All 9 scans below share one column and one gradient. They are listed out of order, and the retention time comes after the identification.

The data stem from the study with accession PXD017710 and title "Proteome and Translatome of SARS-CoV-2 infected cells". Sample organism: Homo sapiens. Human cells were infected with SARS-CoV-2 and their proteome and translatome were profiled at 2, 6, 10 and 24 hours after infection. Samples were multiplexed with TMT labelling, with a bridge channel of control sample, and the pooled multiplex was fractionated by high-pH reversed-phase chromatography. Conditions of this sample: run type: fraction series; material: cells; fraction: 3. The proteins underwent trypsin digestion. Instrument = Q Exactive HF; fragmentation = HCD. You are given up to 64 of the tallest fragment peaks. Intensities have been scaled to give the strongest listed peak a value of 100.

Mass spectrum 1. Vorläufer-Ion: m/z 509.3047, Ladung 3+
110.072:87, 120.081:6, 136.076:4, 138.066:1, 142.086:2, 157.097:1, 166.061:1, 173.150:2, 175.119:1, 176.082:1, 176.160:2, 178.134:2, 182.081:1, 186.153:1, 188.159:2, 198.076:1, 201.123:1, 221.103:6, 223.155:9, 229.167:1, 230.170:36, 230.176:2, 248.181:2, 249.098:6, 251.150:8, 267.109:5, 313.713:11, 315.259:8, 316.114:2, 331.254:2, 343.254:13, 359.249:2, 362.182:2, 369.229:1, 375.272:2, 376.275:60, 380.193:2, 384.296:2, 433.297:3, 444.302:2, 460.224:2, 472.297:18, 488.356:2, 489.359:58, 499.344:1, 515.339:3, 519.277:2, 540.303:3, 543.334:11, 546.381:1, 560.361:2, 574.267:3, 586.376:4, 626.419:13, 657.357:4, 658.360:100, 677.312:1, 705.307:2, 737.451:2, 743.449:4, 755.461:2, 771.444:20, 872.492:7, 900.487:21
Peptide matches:
1. (tmt)-IEADLEHLK(tmt) | 99%
Matched peaks: 110.072: imm(H) | 223.155: internal HL-28 | 230.170: tag ion | 249.098: internal EH-18 | 251.150: internal HL | 267.109: internal EH | 313.713: y(3)^2 | 315.259: a(1) | 316.114: internal EAD | 343.254: b(1) | 359.249: y(1)-17 | 362.182: internal LEH-18 | 369.229: y(4)-18^2 | 376.275: y(1) | 380.193: internal LEH | 444.302: a(2) | 472.297: b(2) | 489.359: y(2) | 515.339: a(3) | 519.277: b(7)^2 | 543.334: b(3) | 626.419: y(3) | 658.360: b(4) | 737.451: y(4)-18 | 743.449: a(5) | 755.461: y(4) | 771.444: b(5) | 872.492: a(6) | 900.487: b(6)
RT (min): 77.1

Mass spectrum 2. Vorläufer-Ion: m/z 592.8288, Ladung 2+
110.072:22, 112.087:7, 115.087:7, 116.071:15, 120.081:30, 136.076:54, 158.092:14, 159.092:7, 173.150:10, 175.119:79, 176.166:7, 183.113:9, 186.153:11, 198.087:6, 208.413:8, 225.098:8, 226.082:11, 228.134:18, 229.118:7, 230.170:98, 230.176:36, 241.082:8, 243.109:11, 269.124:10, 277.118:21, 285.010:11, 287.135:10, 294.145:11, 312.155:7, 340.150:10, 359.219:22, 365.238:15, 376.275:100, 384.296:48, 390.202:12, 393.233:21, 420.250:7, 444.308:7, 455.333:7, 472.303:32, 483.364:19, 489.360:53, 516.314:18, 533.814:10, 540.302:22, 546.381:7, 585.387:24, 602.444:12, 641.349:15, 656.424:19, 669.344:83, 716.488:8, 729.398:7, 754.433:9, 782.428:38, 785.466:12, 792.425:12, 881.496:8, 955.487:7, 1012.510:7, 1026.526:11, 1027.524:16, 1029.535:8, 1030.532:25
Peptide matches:
1. (tmt)-YFELVER | 95%
Matched peaks: 112.087: imm(R-17) | 120.081: imm(F) | 136.076: imm(Y) | 158.092: y(1)-17 | 175.119: y(1) | 230.170: tag ion | 287.135: y(2)-17 | 365.238: a(1) | 390.202: internal FEL | 393.233: b(1) | 516.314: y(4) | 540.302: b(2) | 641.349: a(3) | 669.344: b(3) | 754.433: a(4) | 782.428: b(4) | 792.425: y(6) | 881.496: b(5)
RT (min): 75.2

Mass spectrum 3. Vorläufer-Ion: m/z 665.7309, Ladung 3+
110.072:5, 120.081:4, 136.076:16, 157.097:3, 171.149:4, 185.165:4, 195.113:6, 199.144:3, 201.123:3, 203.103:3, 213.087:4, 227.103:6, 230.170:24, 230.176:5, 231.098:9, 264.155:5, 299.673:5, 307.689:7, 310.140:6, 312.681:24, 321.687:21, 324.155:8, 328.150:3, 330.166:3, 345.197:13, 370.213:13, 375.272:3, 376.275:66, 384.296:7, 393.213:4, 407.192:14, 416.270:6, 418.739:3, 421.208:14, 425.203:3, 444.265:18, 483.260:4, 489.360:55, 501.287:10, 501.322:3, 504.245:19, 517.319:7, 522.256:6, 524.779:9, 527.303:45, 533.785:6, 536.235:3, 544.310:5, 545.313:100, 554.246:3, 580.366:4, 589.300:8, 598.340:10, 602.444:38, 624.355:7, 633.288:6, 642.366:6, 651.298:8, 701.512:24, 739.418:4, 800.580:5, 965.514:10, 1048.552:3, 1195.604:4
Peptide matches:
1. (tmt)-DVTPPPETEVVLIK(tmt) | 99%
Matched peaks: 171.149: internal VV-28 | 195.113: internal PP | 199.144: internal VV | 201.123: internal VT | 203.103: internal ET-28 | 213.087: internal ET-18 | 227.103: internal PE | 230.170: tag ion | 231.098: internal ET | 310.140: internal PET-18 | 324.155: internal PPE | 328.150: internal PET | 330.166: internal TEV | 345.197: b(1) | 376.275: y(1) | 393.213: internal TPPP | 416.270: a(2) | 421.208: internal PPPE | 425.203: internal PPET | 444.265: b(2) | 489.360: y(2) | 517.319: a(3) | 522.256: internal PPPET | 527.303: b(3)-18 | 545.313: b(3) | 554.246: internal PPETE | 580.366: y(8)^2 | 602.444: y(3) | 624.355: b(4)-18 | 642.366: b(4) | 651.298: internal PPPETE | 701.512: y(4) | 739.418: b(5) | 800.580: y(5) | 965.514: b(7) | 1048.552: b(8)-18 | 1195.604: b(9)
RT (min): 101.3

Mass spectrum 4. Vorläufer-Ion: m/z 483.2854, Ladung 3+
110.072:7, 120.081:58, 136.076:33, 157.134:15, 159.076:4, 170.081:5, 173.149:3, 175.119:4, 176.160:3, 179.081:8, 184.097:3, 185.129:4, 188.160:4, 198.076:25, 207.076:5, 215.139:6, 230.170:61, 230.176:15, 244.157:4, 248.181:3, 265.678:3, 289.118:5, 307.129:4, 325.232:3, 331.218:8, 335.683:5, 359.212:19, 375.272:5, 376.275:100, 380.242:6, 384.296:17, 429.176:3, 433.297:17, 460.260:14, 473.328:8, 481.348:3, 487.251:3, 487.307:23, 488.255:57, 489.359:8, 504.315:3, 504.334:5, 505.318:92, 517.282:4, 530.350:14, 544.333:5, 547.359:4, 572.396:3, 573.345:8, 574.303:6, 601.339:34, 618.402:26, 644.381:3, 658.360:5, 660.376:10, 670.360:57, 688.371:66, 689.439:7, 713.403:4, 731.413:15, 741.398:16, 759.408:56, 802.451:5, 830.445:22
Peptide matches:
1. (tmt)-EELSAALEK(tmt) | 99%
Matched peaks: 157.134: internal AL-28 | 159.076: internal SA | 185.129: internal AL | 230.170: tag ion | 244.157: y(2)-18^2 | 331.218: a(1) | 359.212: b(1) | 376.275: y(1) | 460.260: a(2) | 487.307: y(2)-18 | 488.255: b(2) | 505.318: y(2) | 573.345: a(3) | 601.339: b(3) | 618.402: y(3) | 660.376: a(4) | 670.360: b(4)-18 | 688.371: b(4) | 689.439: y(4) | 731.413: a(5) | 741.398: b(5)-18 | 759.408: b(5) | 802.451: a(6) | 830.445: b(6)
RT (min): 68.0

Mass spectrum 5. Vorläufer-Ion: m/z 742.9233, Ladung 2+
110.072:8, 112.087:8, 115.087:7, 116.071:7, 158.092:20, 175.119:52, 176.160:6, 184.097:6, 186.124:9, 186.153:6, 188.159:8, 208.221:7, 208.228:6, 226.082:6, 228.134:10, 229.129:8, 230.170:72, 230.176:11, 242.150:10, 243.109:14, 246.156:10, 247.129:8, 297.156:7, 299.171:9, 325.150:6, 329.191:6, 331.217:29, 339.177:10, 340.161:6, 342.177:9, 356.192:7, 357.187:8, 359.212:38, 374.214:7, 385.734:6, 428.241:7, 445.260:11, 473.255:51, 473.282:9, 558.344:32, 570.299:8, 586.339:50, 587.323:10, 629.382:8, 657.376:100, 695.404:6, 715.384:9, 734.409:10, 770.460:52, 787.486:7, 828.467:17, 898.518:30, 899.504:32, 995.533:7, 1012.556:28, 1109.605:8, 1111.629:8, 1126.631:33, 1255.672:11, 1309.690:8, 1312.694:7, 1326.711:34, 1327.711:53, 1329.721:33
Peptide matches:
1. (tmt)-ENLALQNVQAR | 99%
Matched peaks: 112.087: imm(R-17) | 158.092: y(1)-17 | 175.119: y(1) | 228.134: internal NL | 229.129: y(2)-17 | 230.170: tag ion | 242.150: internal LQ | 243.109: internal QN | 246.156: y(2) | 299.171: internal NLA | 331.217: a(1) | 342.177: internal QNV | 356.192: internal LQN | 357.187: y(3)-17 | 359.212: b(1) | 374.214: y(3) | 445.260: a(2) | 473.255: b(2) | 473.282: y(4) | 558.344: a(3) | 570.299: y(5)-17 | 586.339: b(3) | 587.323: y(5) | 629.382: a(4) | 657.376: b(4) | 715.384: y(6) | 734.409: p-17^2 | 770.460: b(5) | 828.467: y(7) | 898.518: b(6) | 899.504: y(8) | 995.533: b(7)-17 | 1012.556: b(7) | 1109.605: y(10)-17 | 1111.629: b(8) | 1126.631: y(10)
RT (min): 45.6

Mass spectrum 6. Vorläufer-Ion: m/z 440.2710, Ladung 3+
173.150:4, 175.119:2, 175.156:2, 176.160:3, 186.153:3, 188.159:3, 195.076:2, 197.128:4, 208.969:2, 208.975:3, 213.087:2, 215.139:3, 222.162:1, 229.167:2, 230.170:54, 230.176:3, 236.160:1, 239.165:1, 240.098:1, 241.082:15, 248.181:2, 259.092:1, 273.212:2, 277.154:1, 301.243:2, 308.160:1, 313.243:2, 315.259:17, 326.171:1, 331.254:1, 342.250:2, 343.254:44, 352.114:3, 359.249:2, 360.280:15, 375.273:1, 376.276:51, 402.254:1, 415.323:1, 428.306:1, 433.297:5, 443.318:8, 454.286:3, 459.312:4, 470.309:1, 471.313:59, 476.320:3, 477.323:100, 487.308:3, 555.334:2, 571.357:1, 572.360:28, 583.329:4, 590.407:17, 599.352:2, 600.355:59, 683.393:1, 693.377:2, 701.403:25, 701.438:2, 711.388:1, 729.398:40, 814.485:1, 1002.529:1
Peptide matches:
1. (tmt)-LQEEITK(tmt) | 95%
Matched peaks: 197.128: internal IT-18 | 215.139: internal IT | 230.170: tag ion | 239.165: y(2)^2 | 241.082: internal EE-18 | 259.092: internal EE | 315.259: a(1) | 343.254: b(1) | 359.249: y(1)-17 | 376.276: y(1) | 443.318: a(2) | 454.286: b(2)-17 | 459.312: y(2)-18 | 471.313: b(2) | 477.323: y(2) | 572.360: a(3) | 583.329: b(3)-17 | 590.407: y(3) | 600.355: b(3) | 701.403: a(4) | 701.438: y(4)-18 | 711.388: b(4)-18 | 729.398: b(4)
RT (min): 52.2

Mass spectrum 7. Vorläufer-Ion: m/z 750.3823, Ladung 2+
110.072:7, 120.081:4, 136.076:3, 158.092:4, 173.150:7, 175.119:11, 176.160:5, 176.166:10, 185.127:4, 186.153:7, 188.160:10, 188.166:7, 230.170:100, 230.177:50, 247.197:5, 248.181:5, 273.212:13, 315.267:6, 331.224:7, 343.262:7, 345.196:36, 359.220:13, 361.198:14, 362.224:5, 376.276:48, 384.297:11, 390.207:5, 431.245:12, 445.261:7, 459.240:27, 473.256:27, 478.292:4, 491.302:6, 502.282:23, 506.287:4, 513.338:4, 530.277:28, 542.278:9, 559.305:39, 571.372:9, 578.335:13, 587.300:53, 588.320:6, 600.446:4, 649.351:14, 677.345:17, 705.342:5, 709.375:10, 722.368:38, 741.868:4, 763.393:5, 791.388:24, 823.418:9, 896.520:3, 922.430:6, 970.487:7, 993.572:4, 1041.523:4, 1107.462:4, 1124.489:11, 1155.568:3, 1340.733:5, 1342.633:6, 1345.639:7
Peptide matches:
1. (tmt)-DNAFNMSDK(tmt) | 99%
Matched peaks: 120.081: imm(F) | 230.170: tag ion | 345.196: b(1) | 376.276: y(1) | 431.245: a(2) | 459.240: b(2) | 491.302: y(2) | 502.282: a(3) | 530.277: b(3) | 578.335: y(3) | 649.351: a(4) | 677.345: b(4) | 709.375: y(4) | 741.868: p-17^2 | 763.393: a(5) | 791.388: b(5) | 823.418: y(5) | 922.430: b(6) | 970.487: y(6) | 1041.523: y(7) | 1107.462: b(8)-17 | 1124.489: b(8) | 1155.568: y(8)
RT (min): 50.0

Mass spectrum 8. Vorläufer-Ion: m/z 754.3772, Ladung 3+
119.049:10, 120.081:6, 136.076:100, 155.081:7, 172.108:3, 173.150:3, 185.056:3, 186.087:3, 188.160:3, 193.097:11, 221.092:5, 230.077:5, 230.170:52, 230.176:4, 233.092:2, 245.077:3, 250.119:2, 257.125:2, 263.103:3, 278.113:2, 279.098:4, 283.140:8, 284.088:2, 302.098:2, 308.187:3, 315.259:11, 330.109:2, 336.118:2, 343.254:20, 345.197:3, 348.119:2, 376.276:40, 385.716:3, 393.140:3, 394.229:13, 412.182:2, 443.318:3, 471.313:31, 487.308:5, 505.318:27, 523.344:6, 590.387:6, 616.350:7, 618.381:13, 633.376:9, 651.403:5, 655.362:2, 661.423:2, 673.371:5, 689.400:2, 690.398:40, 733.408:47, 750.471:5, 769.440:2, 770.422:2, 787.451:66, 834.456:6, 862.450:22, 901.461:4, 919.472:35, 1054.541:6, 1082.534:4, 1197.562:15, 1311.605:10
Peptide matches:
1. (tmt)-IQFDEGYDNYPGQEK(tmt) | 99%
Matched peaks: 120.081: imm(F) | 136.076: imm(Y) | 155.081: internal PG | 186.087: internal GQ | 193.097: internal GY-28 | 221.092: internal GY | 230.077: internal DN | 230.170: tag ion | 245.077: internal DE | 250.119: internal NY-28 | 263.103: internal FD | 278.113: internal NY | 279.098: internal YD | 283.140: internal PGQ | 284.088: internal DEG-18 | 302.098: internal DEG | 308.187: y(3)-18^2 | 315.259: a(1) | 336.118: internal GYD | 343.254: b(1) | 376.276: y(1) | 385.716: y(5)-17^2 | 393.140: internal YDN | 394.229: y(5)^2 | 412.182: internal PGQE | 443.318: a(2) | 471.313: b(2) | 487.308: y(2)-18 | 505.318: y(2) | 590.387: a(3) | 616.350: y(3)-17 | 618.381: b(3) | 633.376: y(3) | 673.371: y(4)-17 | 690.398: y(4) | 733.408: b(4) | 769.440: y(5)-18 | 770.422: y(5)-17 | 787.451: y(5) | 834.456: a(5) | 862.450: b(5) | 901.461: b(6)-18 | 919.472: b(6) | 1054.541: a(7) | 1082.534: b(7) | 1197.562: b(8) | 1311.605: b(9)
RT (min): 79.1

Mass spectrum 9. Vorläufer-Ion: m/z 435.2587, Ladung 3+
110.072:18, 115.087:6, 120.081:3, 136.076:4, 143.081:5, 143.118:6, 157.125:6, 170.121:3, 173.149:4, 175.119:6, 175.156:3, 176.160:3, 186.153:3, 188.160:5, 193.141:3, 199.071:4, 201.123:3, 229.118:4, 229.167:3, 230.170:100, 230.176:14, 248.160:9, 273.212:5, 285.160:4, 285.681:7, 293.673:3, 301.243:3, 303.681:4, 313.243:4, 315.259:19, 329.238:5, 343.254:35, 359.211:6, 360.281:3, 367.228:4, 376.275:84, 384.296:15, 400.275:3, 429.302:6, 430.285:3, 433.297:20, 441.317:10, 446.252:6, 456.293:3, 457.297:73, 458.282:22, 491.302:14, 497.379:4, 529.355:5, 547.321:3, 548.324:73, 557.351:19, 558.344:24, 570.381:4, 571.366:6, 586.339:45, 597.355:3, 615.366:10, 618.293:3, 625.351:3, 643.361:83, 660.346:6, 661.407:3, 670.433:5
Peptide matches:
1. (tmt)-INEGIGDK(tmt) | 99%
Matched peaks: 230.170: tag ion | 315.259: a(1) | 343.254: b(1) | 376.275: y(1) | 429.302: a(2) | 457.297: b(2) | 491.302: y(2) | 548.324: y(3) | 558.344: a(3) | 586.339: b(3) | 615.366: a(4) | 625.351: b(4)-18 | 643.361: b(4) | 661.407: y(4)
RT (min): 44.3